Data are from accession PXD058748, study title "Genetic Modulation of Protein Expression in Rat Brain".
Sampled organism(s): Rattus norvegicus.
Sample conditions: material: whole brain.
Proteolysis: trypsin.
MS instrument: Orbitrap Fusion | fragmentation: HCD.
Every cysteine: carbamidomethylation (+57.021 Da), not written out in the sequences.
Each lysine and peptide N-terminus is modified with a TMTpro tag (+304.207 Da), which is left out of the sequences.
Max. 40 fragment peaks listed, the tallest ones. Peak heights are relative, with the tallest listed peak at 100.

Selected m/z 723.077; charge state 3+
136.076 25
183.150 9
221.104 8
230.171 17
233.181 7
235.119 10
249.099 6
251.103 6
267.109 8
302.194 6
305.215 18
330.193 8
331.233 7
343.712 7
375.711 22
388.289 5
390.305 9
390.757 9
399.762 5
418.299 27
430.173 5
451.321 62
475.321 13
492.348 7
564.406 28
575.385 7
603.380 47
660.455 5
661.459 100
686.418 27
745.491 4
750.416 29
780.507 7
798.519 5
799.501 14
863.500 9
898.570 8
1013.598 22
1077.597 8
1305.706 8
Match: LGQM(+15.99)IVDYEHPLK
Confidence: 99%
Modifications: oxidation on M4
Molecular formula: C86[13C]14H161N19[15N]4O27S
Intensity explained: 81%
Source protein: Nck-associated protein 1 (Nckap1, P55161)
Position in protein: 178-190
Taxon: Rattus norvegicus
Observed mass: 2166.209 Da
Residues whose order the peaks leave open: V6-D7, Y8-E9
Peaks accounted for:
136.076 25 imm(Y)
183.150 9 unassigned
221.104 8 unassigned
230.171 17 unassigned
233.181 7 unassigned
235.119 10 int HP
249.099 6 int EH-H2O
251.103 6 unassigned
267.109 8 int EH
302.194 6 unassigned
305.215 18 intact tag
330.193 8 unassigned
331.233 7 y3++
343.712 7 unassigned
375.711 22 unassigned
388.289 5 unassigned
390.305 9 a1
390.757 9 unassigned
399.762 5 y4++
418.299 27 b1
430.173 5 int YEH
451.321 62 y1
475.321 13 b2
492.348 7 unassigned
564.406 28 y2
575.385 7 a3
603.380 47 b3
660.455 5 unassigned
661.459 100 y3
686.418 27 b4-CH4SO
745.491 4 unassigned
750.416 29 b4
780.507 7 y4-H2O
798.519 5 y4
799.501 14 b5-CH4SO
863.500 9 b5
898.570 8 b6-CH4SO
1013.598 22 b7-CH4SO
1077.597 8 b7
1305.706 8 b9-CH4SO